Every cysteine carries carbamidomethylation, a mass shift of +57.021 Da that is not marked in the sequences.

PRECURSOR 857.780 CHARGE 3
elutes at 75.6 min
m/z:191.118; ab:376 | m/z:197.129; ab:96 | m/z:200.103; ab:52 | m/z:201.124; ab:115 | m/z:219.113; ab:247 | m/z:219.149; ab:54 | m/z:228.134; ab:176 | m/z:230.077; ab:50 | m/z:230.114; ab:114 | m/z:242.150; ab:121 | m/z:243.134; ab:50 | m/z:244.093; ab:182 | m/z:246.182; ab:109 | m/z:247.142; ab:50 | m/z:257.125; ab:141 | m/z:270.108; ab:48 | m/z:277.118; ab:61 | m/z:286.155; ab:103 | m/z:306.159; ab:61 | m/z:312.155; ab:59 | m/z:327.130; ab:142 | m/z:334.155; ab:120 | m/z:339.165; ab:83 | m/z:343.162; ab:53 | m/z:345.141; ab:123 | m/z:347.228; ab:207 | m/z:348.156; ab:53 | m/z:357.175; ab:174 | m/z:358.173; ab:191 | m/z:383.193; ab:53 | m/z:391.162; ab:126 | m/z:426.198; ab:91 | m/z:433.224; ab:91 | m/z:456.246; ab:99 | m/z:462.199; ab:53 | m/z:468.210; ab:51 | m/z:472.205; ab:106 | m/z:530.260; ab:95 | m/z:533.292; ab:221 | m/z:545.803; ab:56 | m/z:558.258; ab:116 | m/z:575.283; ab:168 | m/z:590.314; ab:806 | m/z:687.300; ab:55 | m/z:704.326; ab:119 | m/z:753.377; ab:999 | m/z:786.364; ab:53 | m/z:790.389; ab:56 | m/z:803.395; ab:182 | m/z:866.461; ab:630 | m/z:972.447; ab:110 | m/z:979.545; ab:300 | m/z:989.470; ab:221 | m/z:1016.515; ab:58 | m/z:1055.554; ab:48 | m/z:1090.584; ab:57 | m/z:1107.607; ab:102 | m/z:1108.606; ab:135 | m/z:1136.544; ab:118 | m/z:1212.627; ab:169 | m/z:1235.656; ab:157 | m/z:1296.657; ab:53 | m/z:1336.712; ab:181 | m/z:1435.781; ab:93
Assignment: AFENLEVWFVTGAQLLYGGETVK - 0.99
Chemical formula: C121H179N27O35 | Calculated monoisotopic mass: 2570.3057 Da | Matched intensity: 87% | Order taken from the database: A1-F2, G12-A13, G19-E20, V22-K23
Fragment ions:
191.118: a2
200.103: internal AQ
201.124: internal VT
219.113: b2
219.149: internal FV-CO
228.134: internal NL
230.114: internal TGA
242.150: internal QL
243.134: internal LE
244.093: internal EN
246.182: y2
247.142: internal FV
257.125: internal GAQ
277.118: internal FE
286.155: internal VW
306.159: internal WF-CO
334.155: internal WF
339.165: internal ENL-H2O
345.141: internal GGET
347.228: y3
348.156: b3
357.175: internal ENL
358.173: internal TGAQ
391.162: internal FEN
433.224: internal VWF
456.246: internal NLEV
462.199: b4
533.292: y5
558.258: b5-NH3
575.283: b5
590.314: y6
687.300: b6-NH3
704.326: b6
753.377: y7
786.364: b7-NH3
803.395: b7
866.461: y8
972.447: b8-NH3
979.545: y9
989.470: b8
1055.554: y19^2
1090.584: y10-NH3
1107.607: y10
1108.606: y10 iso1
1136.544: b9
1235.656: y12
1336.712: y13
1435.781: y14

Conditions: Digest: trypsin. Instrument: Q Exactive, HCD.